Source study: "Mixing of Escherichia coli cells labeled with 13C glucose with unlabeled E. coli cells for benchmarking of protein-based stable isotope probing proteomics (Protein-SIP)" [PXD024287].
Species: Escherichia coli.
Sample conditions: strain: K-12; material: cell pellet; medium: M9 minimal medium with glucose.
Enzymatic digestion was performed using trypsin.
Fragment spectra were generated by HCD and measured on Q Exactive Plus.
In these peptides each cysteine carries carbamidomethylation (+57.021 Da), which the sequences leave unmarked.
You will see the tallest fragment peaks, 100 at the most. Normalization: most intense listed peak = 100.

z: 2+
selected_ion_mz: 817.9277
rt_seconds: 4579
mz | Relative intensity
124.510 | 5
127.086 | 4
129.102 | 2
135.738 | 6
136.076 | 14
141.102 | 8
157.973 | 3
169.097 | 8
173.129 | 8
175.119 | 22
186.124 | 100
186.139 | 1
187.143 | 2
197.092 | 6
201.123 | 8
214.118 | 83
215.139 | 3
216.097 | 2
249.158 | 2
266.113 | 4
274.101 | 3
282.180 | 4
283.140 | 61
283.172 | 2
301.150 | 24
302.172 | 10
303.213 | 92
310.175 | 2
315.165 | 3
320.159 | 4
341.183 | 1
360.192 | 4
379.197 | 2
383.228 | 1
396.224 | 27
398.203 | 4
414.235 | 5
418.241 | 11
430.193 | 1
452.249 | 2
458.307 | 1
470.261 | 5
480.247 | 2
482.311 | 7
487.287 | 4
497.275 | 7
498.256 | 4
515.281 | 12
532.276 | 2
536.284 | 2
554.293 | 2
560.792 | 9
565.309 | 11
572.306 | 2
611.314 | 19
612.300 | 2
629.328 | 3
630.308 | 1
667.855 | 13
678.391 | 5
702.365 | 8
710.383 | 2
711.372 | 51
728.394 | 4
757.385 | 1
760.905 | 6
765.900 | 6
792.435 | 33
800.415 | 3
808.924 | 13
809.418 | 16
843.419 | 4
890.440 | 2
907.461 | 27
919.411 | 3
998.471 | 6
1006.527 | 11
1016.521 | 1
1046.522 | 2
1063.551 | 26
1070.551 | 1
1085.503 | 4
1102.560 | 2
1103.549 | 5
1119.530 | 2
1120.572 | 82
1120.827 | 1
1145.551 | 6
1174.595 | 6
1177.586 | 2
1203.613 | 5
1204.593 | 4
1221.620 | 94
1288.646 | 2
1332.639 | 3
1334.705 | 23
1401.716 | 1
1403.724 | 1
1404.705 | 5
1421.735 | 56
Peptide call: NVSLTGGVDNLFDKR - 0.99
Precursor neutral mass: 1633.841 Da | Stretches of unproven order: none
Peaks accounted for: 173.129 is SL-CO internal, 175.119 is y1, 186.124 is a2, 187.143 is LT-CO internal, 197.092 is b2-NH3, 201.123 is SL internal, 214.118 is b2, 215.139 is LT internal, 216.097 is TGG internal, 283.140 is b3-H2O, 301.150 is b3, 302.172 is SLT internal, 303.213 is y2, 315.165 is TGGV internal, 396.224 is b4-H2O, 414.235 is b4, 418.241 is y3, 487.287 is a5, 497.275 is b5-H2O, 498.256 is b5-NH3, 515.281 is b5, 532.276 is y9++, 554.293 is b6-H2O, 560.792 is y10++, 565.309 is y4, 572.306 is b6, 611.314 is y11++, 612.300 is b7-NH3, 629.328 is b7, 667.855 is y12++, 678.391 is y5, 702.365 is y13-H2O++, 710.383 is b8-H2O, 711.372 is y13++, 728.394 is b8, 760.905 is y14++, 792.435 is y6, 808.924 is prec-H2O++, 809.418 is prec-NH3++, 843.419 is b9, 890.440 is y7-NH3, 907.461 is y7, 1006.527 is y8, 1046.522 is y9-NH3, 1063.551 is y9, 1070.551 is b11, 1102.560 is y10-H2O, 1103.549 is y10-NH3, 1120.572 is y10, 1203.613 is y11-H2O, 1204.593 is y11-NH3, 1221.620 is y11, 1332.639 is b13, 1334.705 is y12, 1403.724 is y13-H2O, 1404.705 is y13-NH3, 1421.735 is y13